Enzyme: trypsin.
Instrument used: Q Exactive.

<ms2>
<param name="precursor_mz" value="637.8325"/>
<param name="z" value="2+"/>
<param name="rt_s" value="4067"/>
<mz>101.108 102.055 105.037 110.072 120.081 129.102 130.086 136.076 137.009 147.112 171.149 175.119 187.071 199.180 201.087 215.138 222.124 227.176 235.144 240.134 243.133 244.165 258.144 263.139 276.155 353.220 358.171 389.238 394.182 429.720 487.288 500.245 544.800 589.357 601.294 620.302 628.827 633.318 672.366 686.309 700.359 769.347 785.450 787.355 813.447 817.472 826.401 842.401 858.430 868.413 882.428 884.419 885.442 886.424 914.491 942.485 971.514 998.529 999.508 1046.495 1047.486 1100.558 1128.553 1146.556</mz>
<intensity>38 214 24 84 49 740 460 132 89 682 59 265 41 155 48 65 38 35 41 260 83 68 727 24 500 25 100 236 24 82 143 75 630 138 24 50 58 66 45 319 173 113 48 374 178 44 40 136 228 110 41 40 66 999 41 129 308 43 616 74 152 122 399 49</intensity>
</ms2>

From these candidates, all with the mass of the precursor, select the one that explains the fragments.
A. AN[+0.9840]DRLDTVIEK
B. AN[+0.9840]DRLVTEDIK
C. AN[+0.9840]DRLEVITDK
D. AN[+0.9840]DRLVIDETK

Chosen: A (AN[+0.9840]DRLDTVIEK). In terms of matched b and y ions, the counts are 14 for A, 6 for B, 6 for C and 6 for D.

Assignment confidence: firm
Fragment ions: y1 = 147.112, y2 = 276.155, y3 = 389.238, y5 = 589.357, y7 = 817.472, y8^2+ = 487.288, y9^2+ = 544.800, b2 = 187.071, b6 = 686.309, b7 = 787.355, b7^2+ = 394.182, b8 = 886.424, b9 = 999.508, b10 = 1128.553, y1-H2O = 129.102, y1-NH3 = 130.086, y2-H2O = 258.144, b7-H2O = 769.347, b8-H2O = 868.413, a8 = 858.430, a9 = 971.514, a10 = 1100.558, parent-H2O^2+ = 628.827, internal-IE-CO = 215.138, internal-IE = 243.133, internal-N[+0.9840]DRL = 500.245, Imm-K = 101.108, Imm-E = 102.055